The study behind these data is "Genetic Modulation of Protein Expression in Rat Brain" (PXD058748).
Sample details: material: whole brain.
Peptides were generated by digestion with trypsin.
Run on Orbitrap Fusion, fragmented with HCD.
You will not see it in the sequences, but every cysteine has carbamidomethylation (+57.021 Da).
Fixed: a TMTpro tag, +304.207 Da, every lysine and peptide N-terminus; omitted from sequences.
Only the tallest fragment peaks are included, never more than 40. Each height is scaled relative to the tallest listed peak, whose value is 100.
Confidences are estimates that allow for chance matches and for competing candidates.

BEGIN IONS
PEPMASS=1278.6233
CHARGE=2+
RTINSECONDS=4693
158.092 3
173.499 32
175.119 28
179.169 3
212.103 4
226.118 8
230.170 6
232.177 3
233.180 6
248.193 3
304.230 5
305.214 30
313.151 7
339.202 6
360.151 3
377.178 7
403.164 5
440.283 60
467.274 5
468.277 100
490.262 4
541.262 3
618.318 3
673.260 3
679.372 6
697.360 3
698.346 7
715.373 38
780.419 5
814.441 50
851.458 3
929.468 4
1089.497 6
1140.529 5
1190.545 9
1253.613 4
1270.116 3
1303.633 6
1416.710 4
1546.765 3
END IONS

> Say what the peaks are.
m/z 175.12: y1
m/z 377.18: y3
m/z 490.26: y4
m/z 618.32: y5
m/z 715.37: y6
m/z 814.44: y7
m/z 929.47: y8
m/z 1089.50: y9
m/z 1190.55: y10
m/z 1303.63: y11
m/z 1416.71: y12
m/z 468.28: b1
m/z 679.37: b3
m/z 780.42: b4
m/z 851.46: b5
m/z 1140.53: b7
m/z 1253.61: b8
m/z 158.09: y1-NH3
m/z 360.15: y3-NH3
m/z 697.36: y6-H2O
m/z 698.35: y6-NH3
m/z 440.28: a1
m/z 1270.12: prec-NH3++
m/z 212.10: internal PN
m/z 226.12: internal PQ
m/z 313.15: internal PNT
m/z 339.20: internal PQI
m/z 403.16: internal CEL
m/z 541.26: internal PQISD
m/z 673.26: internal PNTACE
m/z 305.21: whole tag

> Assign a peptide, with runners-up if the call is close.
YPNTACELLTCDVPQISDR (near certain, 99%)

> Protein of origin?
Protein phosphatase 6, regulatory subunit 2 (Ppp6r2, A0A0G2JV49), residues 77 to 95.

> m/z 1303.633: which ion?
Peak m/z 1303.633 -> y11: the last 11 residues (LTCDVPQISDR), charge 1+.

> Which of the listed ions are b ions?
b1, b3, b4, b5, b7 and b8.